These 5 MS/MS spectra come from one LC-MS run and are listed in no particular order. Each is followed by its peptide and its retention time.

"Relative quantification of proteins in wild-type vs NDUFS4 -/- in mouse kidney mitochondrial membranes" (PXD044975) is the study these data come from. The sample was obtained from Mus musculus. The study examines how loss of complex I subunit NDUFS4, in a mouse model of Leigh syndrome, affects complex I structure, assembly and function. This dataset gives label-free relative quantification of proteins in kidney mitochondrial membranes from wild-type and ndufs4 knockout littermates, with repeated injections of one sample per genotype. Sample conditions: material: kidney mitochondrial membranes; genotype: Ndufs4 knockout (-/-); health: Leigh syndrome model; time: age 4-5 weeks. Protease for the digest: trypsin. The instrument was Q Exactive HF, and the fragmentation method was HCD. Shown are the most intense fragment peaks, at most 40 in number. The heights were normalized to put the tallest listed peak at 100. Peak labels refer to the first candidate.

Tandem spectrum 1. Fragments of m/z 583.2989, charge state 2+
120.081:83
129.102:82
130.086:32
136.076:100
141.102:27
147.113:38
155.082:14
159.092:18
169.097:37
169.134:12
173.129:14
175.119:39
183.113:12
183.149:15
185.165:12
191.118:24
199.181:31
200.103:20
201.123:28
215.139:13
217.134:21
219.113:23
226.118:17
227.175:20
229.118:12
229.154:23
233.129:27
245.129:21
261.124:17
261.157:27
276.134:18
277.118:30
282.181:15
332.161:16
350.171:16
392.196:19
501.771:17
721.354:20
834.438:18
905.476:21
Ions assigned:
136.076,immonium Y
129.102,y1-18
147.113,y1
130.086,y1-17
261.157,y2
233.129,a2
905.476,y8
721.354,y6
392.196,y3
834.438,y7
501.771,y9^2+
261.124,b2
332.161,b3
282.181,internal PAL
Top candidate: YPALTEVMNK (99%)
Elution time: 37.0 minutes

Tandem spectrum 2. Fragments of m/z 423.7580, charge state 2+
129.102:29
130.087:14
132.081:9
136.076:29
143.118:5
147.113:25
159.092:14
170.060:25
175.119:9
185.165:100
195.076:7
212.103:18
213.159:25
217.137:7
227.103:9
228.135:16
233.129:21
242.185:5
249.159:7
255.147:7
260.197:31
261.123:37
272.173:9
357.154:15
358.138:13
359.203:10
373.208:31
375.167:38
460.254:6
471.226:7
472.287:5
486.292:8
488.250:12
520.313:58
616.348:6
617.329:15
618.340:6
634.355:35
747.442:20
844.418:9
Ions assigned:
185.165,a2
520.313,y4
375.167,internal NPY
261.123,internal PY
634.355,y5
260.197,y2
129.102,y1-18
136.076,immonium Y
213.159,b2
147.113,y1
233.129,internal PY-28
747.442,y6
212.103,internal NP
228.135,internal LN
617.329,y5-17
130.087,y1-17
488.250,internal LNPY
242.185,y2-18
Top candidate: VLNPYIK (99%)
Elution time: 26.2 minutes

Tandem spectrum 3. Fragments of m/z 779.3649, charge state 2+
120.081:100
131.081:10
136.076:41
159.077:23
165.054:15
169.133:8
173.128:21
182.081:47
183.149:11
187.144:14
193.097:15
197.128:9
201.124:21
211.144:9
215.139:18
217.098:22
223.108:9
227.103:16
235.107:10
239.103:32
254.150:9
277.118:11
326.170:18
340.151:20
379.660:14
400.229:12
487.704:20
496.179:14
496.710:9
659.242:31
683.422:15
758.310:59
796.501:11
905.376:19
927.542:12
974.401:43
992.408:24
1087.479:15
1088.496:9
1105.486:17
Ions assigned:
120.081,immonium F
758.310,b7
182.081,y1
974.401,b9-18
136.076,immonium Y
239.103,y2
659.242,b6
992.408,b9
159.077,internal TG
217.098,internal FS-18
201.124,internal SL
173.128,internal SL-28
487.704,b9-18^2+
340.151,y3
905.376,b8
215.139,internal LT
1105.486,b10
1087.479,b10-18
379.660,b7^2+
187.144,internal LT-28
496.179,b5
235.107,internal FS
131.081,internal TG-28
197.128,internal LT-18
496.710,b9^2+
Top candidate: HGGEDYVFSLLTGY (99%)
Elution time: 64.1 minutes

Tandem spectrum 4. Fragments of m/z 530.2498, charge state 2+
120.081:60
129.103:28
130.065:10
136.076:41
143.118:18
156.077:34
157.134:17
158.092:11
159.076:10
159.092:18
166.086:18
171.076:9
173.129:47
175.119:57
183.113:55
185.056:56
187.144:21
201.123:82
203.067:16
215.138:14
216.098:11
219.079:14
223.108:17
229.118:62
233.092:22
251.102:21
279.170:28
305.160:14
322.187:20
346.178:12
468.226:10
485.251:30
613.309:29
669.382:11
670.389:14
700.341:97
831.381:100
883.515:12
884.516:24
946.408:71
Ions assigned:
831.381,y6
700.341,y5
201.123,a2
946.408,y7
229.118,b2
120.081,immonium F
175.119,y1
136.076,immonium Y
485.251,y3
613.309,y4
322.187,y2
219.079,internal MS
305.160,y2-17
216.098,internal SQ
158.092,y1-17
468.226,y3-17
Top candidate: LDMSQYFR (99%)
Elution time: 44.6 minutes

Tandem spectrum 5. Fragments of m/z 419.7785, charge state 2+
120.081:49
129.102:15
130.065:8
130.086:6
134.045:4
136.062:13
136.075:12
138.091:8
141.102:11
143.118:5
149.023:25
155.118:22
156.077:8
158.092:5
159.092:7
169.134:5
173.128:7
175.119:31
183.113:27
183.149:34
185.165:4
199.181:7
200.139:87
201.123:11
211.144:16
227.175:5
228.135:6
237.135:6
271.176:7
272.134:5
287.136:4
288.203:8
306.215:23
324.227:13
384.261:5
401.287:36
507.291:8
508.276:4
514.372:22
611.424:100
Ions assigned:
611.424,y5
200.139,a3
401.287,y3
183.149,internal PL-28
175.119,y1
306.215,y5^2+
514.372,y4
211.144,internal PL
324.227,internal PLL
288.203,y2
199.181,internal LL-28
271.176,y2-17
228.135,b3
384.261,y3-17
227.175,internal LL
143.118,a2
158.092,y1-17
Top candidate: LGGPLLLR (98%)
Elution time: 38.1 minutes